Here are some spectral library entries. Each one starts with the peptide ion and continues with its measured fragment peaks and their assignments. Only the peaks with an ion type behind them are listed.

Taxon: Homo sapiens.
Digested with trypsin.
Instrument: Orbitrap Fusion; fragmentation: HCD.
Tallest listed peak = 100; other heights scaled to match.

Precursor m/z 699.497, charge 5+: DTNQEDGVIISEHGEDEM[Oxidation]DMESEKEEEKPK
mz 129.102 abund 25 = y1-H2O;
mz 189.087 abund 23 = a2;
mz 199.180 abund 26 = II-CO internal;
mz 217.082 abund 15 = b2;
mz 226.155 abund 8 = y2-H2O;
mz 227.175 abund 10 = II internal;
mz 243.109 abund 10 = NQ internal;
mz 244.165 abund 42 = y2;
mz 313.113 abund 8 = b3-H2O;
mz 354.142 abund 8 = SEH internal;
mz 372.261 abund 9 = y3;
mz 459.182 abund 8 = b4;
mz 552.282 abund 10 = y9^2;
mz 571.205 abund 10 = b5-NH3;
mz 588.228 abund 9 = b5;
mz 607.799 abund 8 = y10-H2O^2;
mz 616.806 abund 13 = y10^2;
mz 682.322 abund 10 = y11^2;
mz 682.827 abund 12 = y11^2 13C;
mz 731.637 abund 20 = y18^3;
mz 739.833 abund 16 = y12^2;
mz 742.261 abund 8 = b7-H2O;
mz 743.253 abund 14 = b7-NH3;
mz 759.390 abund 12 = y6;
mz 760.272 abund 21 = b7;
mz 774.651 abund 6 = y19^3;
mz 803.662 abund 78 = y20^3;
mz 813.353 abund 8 = y13^2;
mz 841.355 abund 100 = y21^3;
mz 859.342 abund 26 = b8;
mz 879.051 abund 60 = y22^3;
mz 931.071 abund 9 = y24^3;
mz 996.424 abund 7 = y17-CH4SO^2;
mz 1028.420 abund 24 = y17^2;
mz 1204.996 abund 7 = y20^2;
mz 1205.490 abund 11 = y20^2 13C
Probability correct: 90%